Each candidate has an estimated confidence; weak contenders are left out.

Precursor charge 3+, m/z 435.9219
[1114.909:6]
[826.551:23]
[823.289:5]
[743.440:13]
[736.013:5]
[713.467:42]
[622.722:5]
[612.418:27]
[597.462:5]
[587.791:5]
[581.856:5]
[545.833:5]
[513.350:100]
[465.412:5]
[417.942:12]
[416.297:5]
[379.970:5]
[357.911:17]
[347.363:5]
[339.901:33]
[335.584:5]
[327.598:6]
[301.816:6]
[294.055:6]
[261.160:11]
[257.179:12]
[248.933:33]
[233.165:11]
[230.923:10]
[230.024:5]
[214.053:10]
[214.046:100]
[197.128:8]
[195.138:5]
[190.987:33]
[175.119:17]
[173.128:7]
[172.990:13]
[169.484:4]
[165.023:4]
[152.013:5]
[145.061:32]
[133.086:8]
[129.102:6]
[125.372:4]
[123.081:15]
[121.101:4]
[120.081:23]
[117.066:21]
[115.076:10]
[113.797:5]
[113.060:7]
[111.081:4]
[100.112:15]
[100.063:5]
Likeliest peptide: SGSTFITVPLKR, probability 99%
Calculated mass: 1304.7452 Da | Precursor mass error: -1.0 ppm | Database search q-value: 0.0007 | Protein's organism: Synechocystis sp. | Precursor neutral mass: 1304.744 Da | Order not shown by the fragments: S1-G2, S3-F5, L10-K11
Matched peaks:
175.119: y1
416.297: y3
513.350: y4
257.179: y4 2+
612.418: y5
713.467: y6
826.551: y7
145.061: b2
117.066: a2
120.081: imm F

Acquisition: Taxon: Synechocystis sp. PCC 6803. Sample conditions: strain: PCC 6803 wild type; material: cells; genotype: wild type carrying rhamnose-inducible FLAG-tagged protein plasmid; medium: CD medium, high-density cultivation; time: 24 h after rhamnose induction; extract: anti-FLAG co-immunoprecipitation eluate. The protein sample was treated with trypsin for digestion. Mass spectrometer: Q Exactive HF. Note that fragments of known charge are reported as if singly charged.